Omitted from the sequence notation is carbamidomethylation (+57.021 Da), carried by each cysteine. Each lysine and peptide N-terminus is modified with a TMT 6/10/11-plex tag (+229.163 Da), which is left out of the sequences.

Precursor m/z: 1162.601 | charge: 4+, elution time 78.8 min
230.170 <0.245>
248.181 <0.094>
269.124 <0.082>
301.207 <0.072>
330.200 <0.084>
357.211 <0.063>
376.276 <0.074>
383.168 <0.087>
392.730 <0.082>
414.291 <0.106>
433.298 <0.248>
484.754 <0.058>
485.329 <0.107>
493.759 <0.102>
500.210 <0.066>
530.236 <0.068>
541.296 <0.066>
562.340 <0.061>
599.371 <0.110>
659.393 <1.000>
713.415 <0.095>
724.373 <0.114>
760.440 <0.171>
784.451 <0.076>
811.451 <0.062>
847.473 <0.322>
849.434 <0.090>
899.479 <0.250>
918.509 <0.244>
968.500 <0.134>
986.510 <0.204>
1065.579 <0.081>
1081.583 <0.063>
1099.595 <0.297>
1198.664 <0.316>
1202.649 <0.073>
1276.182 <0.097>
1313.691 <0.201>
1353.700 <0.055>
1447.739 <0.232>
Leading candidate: ALANNADSLVNGAANAVYSKFPYTTSTPGNNFASTPEGK [0.99]
Mods: only the fixed ones | Calculated monoisotopic mass: 4646.3861 Da | Matched intensity: 82% | Stretches of unproven order: N11-T27, P28-N31
Annotated peaks: 230.170 is whole tag, 269.124 is internal-PGN, 301.207 is b1, 330.200 is y4^2+, 376.276 is y1, 383.168 is internal-PGNN, 414.291 is b2, 433.298 is y2, 485.329 is b3, 530.236 is internal-PGNNF, 562.340 is y3, 599.371 is b4, 659.393 is y4, 713.415 is b5, 724.373 is y12^2+, 760.440 is y5, 784.451 is b6, 847.473 is y6, 899.479 is b7, 918.509 is y7, 968.500 is b8-18, 986.510 is b8, 1065.579 is y8, 1081.583 is b9-18, 1099.595 is b9, 1198.664 is b10, 1447.739 is y12

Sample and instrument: Origin (species): Synechococcus elongatus PCC 7942 = FACHB-805. Sample conditions: strain: PCC 7942; method: TMT labelling, nanoLC-MS/MS Q Exactive HF-X, HCD DDA; mixed conditions: uninduced, 2 h induced, 4 h induced degron system (3 replicates each). The proteins underwent trypsin digestion.